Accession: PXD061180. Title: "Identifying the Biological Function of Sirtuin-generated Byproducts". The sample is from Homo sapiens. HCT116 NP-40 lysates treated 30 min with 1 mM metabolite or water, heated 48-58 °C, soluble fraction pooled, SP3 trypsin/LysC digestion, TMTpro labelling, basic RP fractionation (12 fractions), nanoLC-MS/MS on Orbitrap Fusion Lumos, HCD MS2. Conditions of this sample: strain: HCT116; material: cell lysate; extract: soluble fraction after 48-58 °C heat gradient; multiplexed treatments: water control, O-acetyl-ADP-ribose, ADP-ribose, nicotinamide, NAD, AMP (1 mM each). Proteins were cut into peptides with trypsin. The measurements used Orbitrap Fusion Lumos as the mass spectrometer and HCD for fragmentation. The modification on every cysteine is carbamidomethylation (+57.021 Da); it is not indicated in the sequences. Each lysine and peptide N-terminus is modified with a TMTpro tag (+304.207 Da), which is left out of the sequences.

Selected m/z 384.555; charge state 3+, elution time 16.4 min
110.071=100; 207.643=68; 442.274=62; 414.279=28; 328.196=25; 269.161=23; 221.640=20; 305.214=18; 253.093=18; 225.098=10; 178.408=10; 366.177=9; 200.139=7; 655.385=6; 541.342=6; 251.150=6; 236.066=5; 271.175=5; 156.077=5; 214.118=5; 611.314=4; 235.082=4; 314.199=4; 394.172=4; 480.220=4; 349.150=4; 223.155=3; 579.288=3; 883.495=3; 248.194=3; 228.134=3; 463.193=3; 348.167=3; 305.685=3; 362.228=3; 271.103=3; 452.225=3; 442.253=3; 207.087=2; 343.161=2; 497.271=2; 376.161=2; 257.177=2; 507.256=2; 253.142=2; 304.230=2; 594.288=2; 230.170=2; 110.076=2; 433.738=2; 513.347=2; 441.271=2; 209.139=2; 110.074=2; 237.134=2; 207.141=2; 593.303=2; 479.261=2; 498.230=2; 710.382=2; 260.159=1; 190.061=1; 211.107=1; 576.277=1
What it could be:
1) HVNIDHL: 0.80
Observed mass: 1150.643 Da
Assignments: imm(H) (110.07); b1 (442.27); a1 (414.28); b3^2 (328.20); y2 (269.16); b1^2 (221.64); intact tag (305.21); internal DH (253.09); internal DH-28 (225.10); y3-18 (366.18); internal NI-28 (200.14); b3 (655.39); b2 (541.34); y2-18 (251.15); b2^2 (271.18); internal VN (214.12); y5 (611.31); internal NIDH (480.22); b5 (883.50); internal NI (228.13); b5^2 (442.25); internal NID (343.16); y4 (497.27); y5-17 (594.29); b5-17^2 (433.74); a2 (513.35); y5-18 (593.30); y4-18 (479.26); y6 (710.38)